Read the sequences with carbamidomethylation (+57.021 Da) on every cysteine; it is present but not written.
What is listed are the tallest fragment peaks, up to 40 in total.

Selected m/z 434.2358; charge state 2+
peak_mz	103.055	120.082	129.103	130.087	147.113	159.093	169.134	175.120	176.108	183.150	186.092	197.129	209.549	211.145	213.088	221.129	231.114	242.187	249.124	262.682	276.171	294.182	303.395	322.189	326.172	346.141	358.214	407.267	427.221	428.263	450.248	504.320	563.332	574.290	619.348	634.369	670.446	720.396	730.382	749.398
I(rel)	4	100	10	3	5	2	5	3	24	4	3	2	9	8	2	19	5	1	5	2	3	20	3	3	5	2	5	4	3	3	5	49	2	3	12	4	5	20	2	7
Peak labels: 120.082 [Imm-F], 504.320 [y4], 294.182 [y2], 720.396 [y6], 221.129 [a2], 619.348 [y5], 211.145 [internal-PL], 231.114 [b2-H2O], 249.124 [b2], 326.172 [internal-DPL], 183.150 [internal-PL-CO], 407.267 [y3], 574.290 [b5], 427.221 [internal-TDPL], 276.171 [y2-H2O], 213.088 [internal-DP], 346.141 [b3-H2O], 242.187 [internal-LK]
Best candidate: FTDPLKF
How sure: 0.60
Next best: FDTPLKF, probability 0.15; FTDLLMK, probability 0.10
Neutral mass: 866.457 Da

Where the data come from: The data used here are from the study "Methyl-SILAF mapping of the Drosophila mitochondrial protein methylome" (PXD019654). Biological source: Drosophila melanogaster. Protein cleavage by trypsin. The spectra were recorded with HCD fragmentation.